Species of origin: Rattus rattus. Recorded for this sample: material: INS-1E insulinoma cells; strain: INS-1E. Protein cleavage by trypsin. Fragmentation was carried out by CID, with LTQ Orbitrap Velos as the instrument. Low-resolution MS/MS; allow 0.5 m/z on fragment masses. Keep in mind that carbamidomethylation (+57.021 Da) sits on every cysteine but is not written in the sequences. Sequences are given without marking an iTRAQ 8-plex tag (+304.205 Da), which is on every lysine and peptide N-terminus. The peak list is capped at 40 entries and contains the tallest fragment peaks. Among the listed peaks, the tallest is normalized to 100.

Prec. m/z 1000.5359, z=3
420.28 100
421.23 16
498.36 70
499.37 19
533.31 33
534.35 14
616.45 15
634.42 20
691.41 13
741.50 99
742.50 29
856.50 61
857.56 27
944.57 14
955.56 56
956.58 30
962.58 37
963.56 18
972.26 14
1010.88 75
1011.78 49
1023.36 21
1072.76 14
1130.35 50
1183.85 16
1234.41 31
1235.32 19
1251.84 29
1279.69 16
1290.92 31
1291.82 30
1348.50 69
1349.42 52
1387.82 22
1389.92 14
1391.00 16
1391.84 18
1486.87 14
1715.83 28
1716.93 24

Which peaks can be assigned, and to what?
498.36 y4; 741.50 y6 +NE; 856.50 y7 +D; 955.56 y8 +V; 1387.82 y9 +K; 1486.87 y10 +V; 1010.88 y14++; 1183.85 y18++; 1234.41 y19++ +T; 1290.92 y20++ +I; 420.28 b1 +D; 533.31 b2 +I; 634.42 b3 +T; 691.41 b4 +G; 1023.36 b13++; 1072.76 b14++ +V; 1130.35 b15++ +D; 1251.84 b17++ +NE; 616.45 b3-H2O; 421.23 b1 iso1; 499.37 y4 iso1; 534.35 b2 iso1; 742.50 y6 iso1; 857.56 y7 iso1; 956.58 y8 iso1

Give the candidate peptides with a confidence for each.
DITGSSDPYCIVKVDNEPIIR
Match probability: 99%

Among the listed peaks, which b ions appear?
b1, b2, b3, b4, b13, b14, b15 and b17.

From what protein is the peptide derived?
RAS p21 protein activator 4 (Rasa4, D3ZQH9, Rattus norvegicus), residues 87 to 107; number of other genes with the same peptide: 1.

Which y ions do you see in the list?
y4, y6, y7, y8, y9, y10, y14, y18, y19 and y20.

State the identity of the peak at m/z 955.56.
Peak at m/z 955.56, assigned y8: the last 8 residues (VDNEPIIR), charge 1+.